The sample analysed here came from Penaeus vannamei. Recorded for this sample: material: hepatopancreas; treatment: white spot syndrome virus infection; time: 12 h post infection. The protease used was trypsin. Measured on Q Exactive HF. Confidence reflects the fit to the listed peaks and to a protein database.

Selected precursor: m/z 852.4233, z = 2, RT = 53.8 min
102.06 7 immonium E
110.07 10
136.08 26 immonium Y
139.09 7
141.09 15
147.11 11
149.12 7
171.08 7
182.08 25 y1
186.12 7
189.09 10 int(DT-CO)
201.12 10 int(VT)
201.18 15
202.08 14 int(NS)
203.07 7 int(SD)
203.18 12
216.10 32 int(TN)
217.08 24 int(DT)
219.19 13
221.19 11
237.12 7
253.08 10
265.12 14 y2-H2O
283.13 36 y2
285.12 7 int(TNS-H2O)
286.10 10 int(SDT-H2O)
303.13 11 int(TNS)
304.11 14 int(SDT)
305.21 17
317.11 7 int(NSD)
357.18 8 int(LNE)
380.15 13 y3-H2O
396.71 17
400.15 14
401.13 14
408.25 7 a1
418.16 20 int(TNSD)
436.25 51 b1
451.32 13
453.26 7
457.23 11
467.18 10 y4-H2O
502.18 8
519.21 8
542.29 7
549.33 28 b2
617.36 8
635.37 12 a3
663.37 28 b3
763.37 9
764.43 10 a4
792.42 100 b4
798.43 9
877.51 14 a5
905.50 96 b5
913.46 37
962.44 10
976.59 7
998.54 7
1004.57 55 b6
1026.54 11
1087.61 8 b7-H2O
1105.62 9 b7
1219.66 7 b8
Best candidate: (itraq8)-MLNELVTNSDTY, 0.99
Mods: an iTRAQ 8-plex tag on the N-terminus
Chemical formula: C66[13C]7H118N17[15N]O26S
Calculated mass: 1702.8391 Da
Matched intensity: 68%
Precursor neutral mass: 1702.832 Da
Cleavage: one end was not made by the enzyme
Order not shown by the fragments: S9-D10